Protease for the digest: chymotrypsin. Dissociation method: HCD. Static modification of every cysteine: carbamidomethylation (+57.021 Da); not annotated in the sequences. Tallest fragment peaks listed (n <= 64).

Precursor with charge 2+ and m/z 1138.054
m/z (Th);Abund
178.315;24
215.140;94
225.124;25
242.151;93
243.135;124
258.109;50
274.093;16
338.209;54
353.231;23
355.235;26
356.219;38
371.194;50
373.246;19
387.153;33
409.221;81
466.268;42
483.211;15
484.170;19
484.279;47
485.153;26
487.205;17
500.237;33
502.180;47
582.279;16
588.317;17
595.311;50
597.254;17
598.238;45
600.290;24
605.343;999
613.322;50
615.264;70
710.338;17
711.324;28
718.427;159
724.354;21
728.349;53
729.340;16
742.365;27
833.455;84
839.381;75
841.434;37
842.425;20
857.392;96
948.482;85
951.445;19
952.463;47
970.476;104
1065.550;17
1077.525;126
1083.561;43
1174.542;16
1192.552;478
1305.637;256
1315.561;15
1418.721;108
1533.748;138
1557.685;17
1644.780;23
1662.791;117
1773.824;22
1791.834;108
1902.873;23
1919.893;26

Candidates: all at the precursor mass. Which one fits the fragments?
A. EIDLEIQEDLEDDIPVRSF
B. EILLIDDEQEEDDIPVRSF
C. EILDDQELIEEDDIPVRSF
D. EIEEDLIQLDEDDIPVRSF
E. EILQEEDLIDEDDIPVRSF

Option: E; peptide: EILQEEDLIDEDDIPVRSF. Matched b and y ions by option: 12 for A, 10 for B, 10 for C, 15 for D and 22 for E.

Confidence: 0.99
Peak identities:
* 605.343 = y5
* 1192.552 = y10
* 1305.637 = y11
* 718.427 = y6
* 1533.748 = y13
* 1077.525 = y9
* 243.135 = b2
* 1662.791 = y14
* 1791.834 = y15
* 1418.721 = y12
* 970.476 = b8
* 857.392 = b7
* 215.140 = a2
* 242.151 = internal LQ
* 948.482 = y8
* 833.455 = y7
* 409.221 = y3
* 839.381 = b7-H2O
* 338.209 = b3-H2O
* 258.109 = internal QE
* 371.194 = internal LQE
* 595.311 = b5-H2O
* 613.322 = b5
* 952.463 = b8-H2O
* 502.180 = internal QEED
* 484.279 = b4
* 1083.561 = b9
* 466.268 = b4-H2O
* 356.219 = b3
* 387.153 = internal QEE
* 500.237 = internal LQEE
* 742.365 = b6
* 1919.893 = y16
* 355.235 = internal ILQ
* 225.124 = b2-H2O
* 1902.873 = y16-NH3
* 1644.780 = y14-H2O
* 353.231 = internal PVR
* 1773.824 = y15-H2O
* 724.354 = b6-H2O
* 951.445 = y16-H2O²⁺
* 588.317 = y5-NH3
* 1557.685 = b13
* 1065.550 = b9-H2O
* 487.205 = internal EEDL
* 1174.542 = y10-H2O